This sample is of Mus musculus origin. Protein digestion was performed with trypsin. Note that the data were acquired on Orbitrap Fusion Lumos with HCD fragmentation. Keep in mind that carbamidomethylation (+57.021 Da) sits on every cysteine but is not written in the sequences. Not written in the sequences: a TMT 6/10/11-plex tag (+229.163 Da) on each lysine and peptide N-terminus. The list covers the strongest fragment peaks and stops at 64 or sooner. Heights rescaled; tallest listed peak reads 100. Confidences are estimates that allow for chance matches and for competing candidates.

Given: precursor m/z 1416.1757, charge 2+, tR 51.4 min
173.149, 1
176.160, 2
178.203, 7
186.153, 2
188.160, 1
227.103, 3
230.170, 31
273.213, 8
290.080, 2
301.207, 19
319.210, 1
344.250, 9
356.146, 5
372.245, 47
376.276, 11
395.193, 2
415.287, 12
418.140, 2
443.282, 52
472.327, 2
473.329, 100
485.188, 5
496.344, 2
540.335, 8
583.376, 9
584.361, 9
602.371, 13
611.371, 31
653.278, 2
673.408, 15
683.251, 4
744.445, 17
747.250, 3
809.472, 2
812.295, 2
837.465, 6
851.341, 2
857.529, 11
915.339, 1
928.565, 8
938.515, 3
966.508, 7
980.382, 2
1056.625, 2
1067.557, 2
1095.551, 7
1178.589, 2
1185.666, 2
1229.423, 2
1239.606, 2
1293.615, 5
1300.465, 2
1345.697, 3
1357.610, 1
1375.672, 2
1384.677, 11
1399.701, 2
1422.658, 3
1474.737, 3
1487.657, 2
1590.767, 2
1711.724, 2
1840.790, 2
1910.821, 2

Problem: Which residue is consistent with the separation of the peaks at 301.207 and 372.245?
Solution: They sit 71.038 apart, and that matches alanine (A) (residue mass 71.037).

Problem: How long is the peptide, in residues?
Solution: The peptide has 22 residues.

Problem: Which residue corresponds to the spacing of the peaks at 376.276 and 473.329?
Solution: Observed 97.053, residue mass 97.053, matched to proline (P).

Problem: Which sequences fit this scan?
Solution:
  AAAPAPEEEM[Oxidation]DECEQALAAEPK (prob. 0.99)

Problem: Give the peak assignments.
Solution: 376.276 -> y1 | 473.329 -> y2 | 602.371 -> y3 | 673.408 -> y4 | 744.445 -> y5 | 857.529 -> y6 | 928.565 -> y7 | 1056.625 -> y8 | 1185.666 -> y9 | 1345.697 -> y10 | 1474.737 -> y11 | 301.207 -> b1 | 372.245 -> b2 | 443.282 -> b3 | 540.335 -> b4 | 611.371 -> b5 | 837.465 -> b7 | 966.508 -> b8 | 1095.551 -> b9 | 1357.610 -> b11 | 584.361 -> y3-H2O | 1178.589 -> b10-CH4SO | 1293.615 -> b11-CH4SO | 1422.658 -> b12-CH4SO | 1711.724 -> b14-CH4SO | 1910.821 -> b16-CH4SO | 273.213 -> a1 | 344.250 -> a2 | 415.287 -> a3 | 583.376 -> a5 | 809.472 -> a7 | 938.515 -> a8 | 1067.557 -> a9 | 227.103 -> int. PE | 290.080 -> int. EC | 356.146 -> int. PEE | 395.193 -> int. PAPE | 418.140 -> int. CEQ | 485.188 -> int. PEEE | 653.278 -> int. PAPEEE | 747.250 -> int. PEEEM[Oxidation]D | 230.170 -> cleaved tag

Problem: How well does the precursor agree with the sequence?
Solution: The m/z calculates to 1416.1776, so the error is -1.4 ppm.

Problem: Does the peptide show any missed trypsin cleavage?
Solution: No, none.

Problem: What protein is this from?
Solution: Elongation factor 1-gamma (Eef1g, Q9D8N0), residues 254 to 275.